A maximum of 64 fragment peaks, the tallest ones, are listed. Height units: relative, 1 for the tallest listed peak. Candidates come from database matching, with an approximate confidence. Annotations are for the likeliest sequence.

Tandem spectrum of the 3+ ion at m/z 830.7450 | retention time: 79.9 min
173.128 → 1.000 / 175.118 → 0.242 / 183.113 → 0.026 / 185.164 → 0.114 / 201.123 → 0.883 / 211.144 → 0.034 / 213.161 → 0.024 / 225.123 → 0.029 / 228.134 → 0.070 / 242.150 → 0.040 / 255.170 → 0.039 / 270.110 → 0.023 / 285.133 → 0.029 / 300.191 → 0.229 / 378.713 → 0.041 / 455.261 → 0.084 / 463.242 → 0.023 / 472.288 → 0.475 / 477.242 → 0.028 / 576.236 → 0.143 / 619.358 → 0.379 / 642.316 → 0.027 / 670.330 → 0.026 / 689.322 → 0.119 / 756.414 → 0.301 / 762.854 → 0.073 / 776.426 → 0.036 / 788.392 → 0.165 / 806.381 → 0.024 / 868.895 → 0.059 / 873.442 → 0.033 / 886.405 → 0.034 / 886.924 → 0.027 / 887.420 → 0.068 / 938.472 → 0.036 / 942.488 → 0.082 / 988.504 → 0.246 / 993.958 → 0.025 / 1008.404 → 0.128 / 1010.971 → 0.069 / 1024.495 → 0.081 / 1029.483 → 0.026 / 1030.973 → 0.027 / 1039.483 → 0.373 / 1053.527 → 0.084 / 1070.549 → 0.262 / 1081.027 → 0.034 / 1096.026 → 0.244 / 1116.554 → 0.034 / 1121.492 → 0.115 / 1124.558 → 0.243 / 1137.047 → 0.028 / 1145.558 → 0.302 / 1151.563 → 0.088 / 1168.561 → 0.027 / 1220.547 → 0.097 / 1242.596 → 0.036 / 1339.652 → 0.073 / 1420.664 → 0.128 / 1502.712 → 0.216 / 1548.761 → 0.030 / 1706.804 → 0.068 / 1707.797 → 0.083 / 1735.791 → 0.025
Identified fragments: 175.12 y1 +R, 472.29 y4 +PLS, 619.36 y5 +F, 756.41 y6 +H, 378.71 y6++, 942.49 y7 +W, 1070.55 y8 +Q, 1242.60 y10 +GD, 1339.65 y11 +P, 670.33 y11++, 1502.71 y12 +Y, 868.90 y14++ +PD(+21.98), 1010.97 y17++ +GLN, 1039.48 y18++ +G, 1096.03 y19++ +I, 1145.56 y20++ +V, 201.12 b2 +TV, 300.19 b3 +V, 988.50 b10, 1151.56 b11 +Y, 1420.66 b14 +PGD, 455.26 y4-NH3, 228.13 y4-NH3++, 463.24 y7-NH3++, 1053.53 y8-NH3, 1168.56 y9-NH3, 1030.97 y18-NH3++, 1137.05 y20-NH3++, 183.11 b2-H2O, 173.13 a2, 185.16 int. VI-CO, 211.14 int. PL, 213.16 int. VI, 270.11 int. PGD, 285.13 int. HF
What it could be: {"TVVIGGLNPDYPGDQWHFPLSR plus a sodium ion in place of a proton (+21.982 Da), site not determined": "90%"}

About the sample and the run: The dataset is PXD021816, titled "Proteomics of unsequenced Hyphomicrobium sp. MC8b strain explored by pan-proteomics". The sample was sourced from Hyphomicrobium sp. MC8b. Conditions of this sample: strain: MC8b; material: cells; medium: mineral minimal medium; time: exponential phase; genome: PRJEB40967. Digestion of the proteins employed trypsin. The spectra were recorded on Q Exactive HF.